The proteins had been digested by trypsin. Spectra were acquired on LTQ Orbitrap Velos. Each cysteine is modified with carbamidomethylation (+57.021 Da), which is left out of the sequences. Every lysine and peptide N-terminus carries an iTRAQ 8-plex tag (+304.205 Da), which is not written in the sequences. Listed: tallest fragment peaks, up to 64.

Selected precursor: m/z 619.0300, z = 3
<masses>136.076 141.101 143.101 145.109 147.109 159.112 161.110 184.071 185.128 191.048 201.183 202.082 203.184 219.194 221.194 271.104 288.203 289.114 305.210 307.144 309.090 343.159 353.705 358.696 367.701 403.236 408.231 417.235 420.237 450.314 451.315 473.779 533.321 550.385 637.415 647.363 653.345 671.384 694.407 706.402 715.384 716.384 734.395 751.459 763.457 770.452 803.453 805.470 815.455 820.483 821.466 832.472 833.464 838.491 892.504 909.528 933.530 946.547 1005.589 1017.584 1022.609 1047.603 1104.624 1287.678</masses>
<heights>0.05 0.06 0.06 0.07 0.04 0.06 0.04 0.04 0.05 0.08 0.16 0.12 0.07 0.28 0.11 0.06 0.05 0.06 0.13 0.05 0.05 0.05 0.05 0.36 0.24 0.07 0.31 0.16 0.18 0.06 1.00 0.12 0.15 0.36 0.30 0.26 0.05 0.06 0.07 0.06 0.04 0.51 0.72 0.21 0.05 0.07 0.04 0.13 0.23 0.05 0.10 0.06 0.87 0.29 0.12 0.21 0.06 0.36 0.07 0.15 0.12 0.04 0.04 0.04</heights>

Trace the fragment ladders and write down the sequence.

The 3+ precursor ion, m/z 619.0300, has neutral mass 1854.068 Da.

y ions, from the C-terminus, starting at water plus a proton (19.018):
y1 451.315: +432.297 = K(+304.21)
y2 550.385: +99.070 = V
y3 637.415: +87.030 = S
y4 751.459: +114.044 = N
y5 838.491: +87.032 = S
y6 909.528: +71.037 = A
y7 1022.609: +113.081 = L/I
Difference between MH+ and the last y ion: 832.47 = residues left unassigned

b ions read from the N-terminal end; the starting point is a proton (1.007):
b1 420.237: +419.230 = D with the terminal +304.21
b2 533.321: +113.084 = L/I
b3 647.363: +114.042 = N
b4 734.395: +87.032 = S
b5 833.464: +99.069 = V
b6 946.547: +113.083 = L/I
b7 1017.584: +71.037 = A
b8 1104.624: +87.040 = S

So the match is DLNSVLASNSVK, and its mass works out to 1854.067 Da. Telling L from I takes more than these masses.

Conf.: confident, 99%
Explained peaks: internal-NS-H2O 184.071, internal-LA 185.128, internal-NS 202.082, internal-SNS-H2O 271.104, internal-SNS 289.114, intact tag 305.210, b1 420.237, y1 451.315, b2 533.321, y2 550.385, y3 637.415, b3 647.363, a4 706.402, b4-H2O 716.384, b4 734.395, y4 751.459, a5 805.470, b5-H2O 815.455, y5-H2O 820.483, y5-NH3 821.466, b5 833.464, y5 838.491, y6-NH3 892.504, y6 909.528, b6 946.547, y7-NH3 1005.589, b7 1017.584, y7 1022.609, b8 1104.624, b10-H2O 1287.678